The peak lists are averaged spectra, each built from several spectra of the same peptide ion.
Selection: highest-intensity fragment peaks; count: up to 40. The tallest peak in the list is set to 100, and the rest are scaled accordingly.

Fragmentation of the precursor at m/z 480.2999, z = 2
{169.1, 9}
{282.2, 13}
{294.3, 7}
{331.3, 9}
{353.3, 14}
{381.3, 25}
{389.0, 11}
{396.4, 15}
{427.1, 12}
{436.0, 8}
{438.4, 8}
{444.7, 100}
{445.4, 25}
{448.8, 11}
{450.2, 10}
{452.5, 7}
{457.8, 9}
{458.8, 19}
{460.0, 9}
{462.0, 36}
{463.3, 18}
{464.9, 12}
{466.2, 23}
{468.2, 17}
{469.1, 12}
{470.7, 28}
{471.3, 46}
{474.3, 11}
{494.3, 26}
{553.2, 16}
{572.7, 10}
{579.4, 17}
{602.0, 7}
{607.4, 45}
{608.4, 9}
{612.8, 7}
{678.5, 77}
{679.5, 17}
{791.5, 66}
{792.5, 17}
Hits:
1. APIAILSFK: 0.99
PTMs: none
Theoretical neutral mass: 958.5852 Da
Intensity explained: 63%
Cleavages seen: 7 of 8
From protein: Peroxide stress-activated histidine kinase mak1 (mak1, Q9P7Q7)
Ions assigned: 169.1 [b2], 282.2 [b3], 294.3 [y2], 353.3 [b4], 381.3 [y3], 396.4 [y7^2+], 444.7 [y8^2+], 466.2 [b5], 471.3 [prec-H2O^2+], 494.3 [y4], 579.4 [b6], 607.4 [y5], 608.4 [y5 iso1], 678.5 [y6], 679.5 [y6 iso1], 791.5 [y7], 792.5 [y7 iso1]

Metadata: Taxonomy: Schizosaccharomyces pombe. The spectra were recorded with CID fragmentation. The fragment scans are low resolution (about ±0.5 m/z).